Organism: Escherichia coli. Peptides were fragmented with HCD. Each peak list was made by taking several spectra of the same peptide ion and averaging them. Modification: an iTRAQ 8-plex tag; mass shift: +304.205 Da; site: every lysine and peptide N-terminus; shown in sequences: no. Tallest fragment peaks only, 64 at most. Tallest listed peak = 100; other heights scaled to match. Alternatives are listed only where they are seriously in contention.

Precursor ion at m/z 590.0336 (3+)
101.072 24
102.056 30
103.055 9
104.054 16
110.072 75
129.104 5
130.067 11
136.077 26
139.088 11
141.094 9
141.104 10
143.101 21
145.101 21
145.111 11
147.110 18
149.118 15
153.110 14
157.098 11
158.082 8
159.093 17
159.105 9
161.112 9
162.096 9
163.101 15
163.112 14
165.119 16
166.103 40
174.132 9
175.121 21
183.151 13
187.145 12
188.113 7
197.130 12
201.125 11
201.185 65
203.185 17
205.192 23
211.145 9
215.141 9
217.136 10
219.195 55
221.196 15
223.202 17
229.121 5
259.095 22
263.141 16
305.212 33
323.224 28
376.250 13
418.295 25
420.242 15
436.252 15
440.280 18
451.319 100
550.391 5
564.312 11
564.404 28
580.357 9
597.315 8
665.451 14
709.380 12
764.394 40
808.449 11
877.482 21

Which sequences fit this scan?
MQAEILLTLK
Reliability: very high, 99%

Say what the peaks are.
imm Q (101.072) | imm E (102.056) | imm M (104.054) | whole tag (305.212) | b1 (436.252) | y1 (451.319) | b2 (564.312) | y2 (564.404) | y3 (665.451) | b4 (764.394) | b5 (877.482)